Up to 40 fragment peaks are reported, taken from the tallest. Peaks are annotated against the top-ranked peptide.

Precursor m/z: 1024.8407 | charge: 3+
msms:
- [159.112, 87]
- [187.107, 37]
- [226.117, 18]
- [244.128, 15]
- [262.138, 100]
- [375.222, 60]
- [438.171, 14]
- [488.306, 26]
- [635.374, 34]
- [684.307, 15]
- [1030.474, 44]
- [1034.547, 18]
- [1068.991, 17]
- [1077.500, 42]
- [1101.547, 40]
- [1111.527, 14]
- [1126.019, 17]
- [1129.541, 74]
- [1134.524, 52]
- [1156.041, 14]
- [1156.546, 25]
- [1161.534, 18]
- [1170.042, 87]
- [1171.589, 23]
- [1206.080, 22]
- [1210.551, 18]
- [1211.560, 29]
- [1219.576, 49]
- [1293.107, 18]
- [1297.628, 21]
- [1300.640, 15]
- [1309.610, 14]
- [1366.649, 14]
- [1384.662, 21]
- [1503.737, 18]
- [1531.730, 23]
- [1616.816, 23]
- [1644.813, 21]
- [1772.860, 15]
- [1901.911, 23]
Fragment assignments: 159.112 (a2); 187.107 (b2); 244.128 (y2-H2O); 262.138 (y2); 375.222 (y3); 438.171 (HDNA internal); 488.306 (y4); 635.374 (y5); 1030.474 (b9); 1034.547 (y9); 1068.991 (b19-NH3^2); 1077.500 (b19^2); 1101.547 (a10); 1111.527 (b10-H2O); 1126.019 (b20-NH3^2); 1129.541 (b10); 1134.524 (b20^2); 1161.534 (b21-NH3^2); 1170.042 (b21^2); 1219.576 (b22^2); 1293.107 (b23^2); 1297.628 (b12); 1300.640 (y11); 1366.649 (b13-H2O); 1384.662 (b13); 1503.737 (a14); 1531.730 (b14); 1616.816 (a15); 1644.813 (b15); 1772.860 (b16); 1901.911 (b17)
Suggested sequence: SVEDEVTNRVPASFLQEHDNAVFILDK (0.99)
Modifications: none
Chemical formula: C135H210N36O46
Theoretical neutral mass: 3071.5200 Da
Explained intensity: 86%
Bonds covered: 17 of 26
Protein: Glucosamine-6-phosphate deaminase (Fjoh_2381, A5FHB8)
Residues: 233-259
Taxon: Flavobacterium johnsoniae
Order taken from the database: S1-V2, E3-R9, P11-A12, D26-K27

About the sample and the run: Source species: Flavobacterium johnsoniae UW101. Conditions of this sample: strain: UW101; material: soluble fraction; extract: SDS-PAGE gel bands, trypsin digest. The proteins were cleaved with trypsin. The instrument in this experiment was Orbitrap Fusion Lumos.